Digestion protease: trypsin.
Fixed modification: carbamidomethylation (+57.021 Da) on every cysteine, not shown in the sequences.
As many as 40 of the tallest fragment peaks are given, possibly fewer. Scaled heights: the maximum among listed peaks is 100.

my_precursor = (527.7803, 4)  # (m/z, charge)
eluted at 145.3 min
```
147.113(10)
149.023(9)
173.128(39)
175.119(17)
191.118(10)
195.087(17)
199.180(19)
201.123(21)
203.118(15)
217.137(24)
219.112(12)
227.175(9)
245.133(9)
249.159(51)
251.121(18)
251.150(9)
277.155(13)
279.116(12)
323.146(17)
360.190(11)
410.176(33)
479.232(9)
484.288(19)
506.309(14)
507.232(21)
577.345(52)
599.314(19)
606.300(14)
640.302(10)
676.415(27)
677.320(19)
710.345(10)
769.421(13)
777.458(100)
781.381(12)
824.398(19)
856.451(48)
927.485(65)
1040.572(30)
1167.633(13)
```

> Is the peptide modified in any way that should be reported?
None to report.

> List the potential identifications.
GHQSPVAFMIIASGLDSHLK - very strong

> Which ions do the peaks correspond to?
y1 (147.113) | y4 (484.288) | y5 (599.314) | y7 (769.421) | y8 (856.451) | y9 (927.485) | y10 (1040.572) | b2 (195.087) | b3 (323.146) | b4 (410.176) | b5 (507.232) | b6 (606.300) | b8 (824.398) | a5 (479.232)

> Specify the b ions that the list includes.
b2, b3, b4, b5, b6 and b8.

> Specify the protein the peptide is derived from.
PwLAP aminopeptidase (M17 family) (A0A5K4F847), residues 507 to 526; it is shared, with other genes numbering 2.

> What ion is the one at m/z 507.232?
m/z 507.232 is b5: the first 5 residues (GHQSP), charge 1+.

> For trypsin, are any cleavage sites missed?
Zero.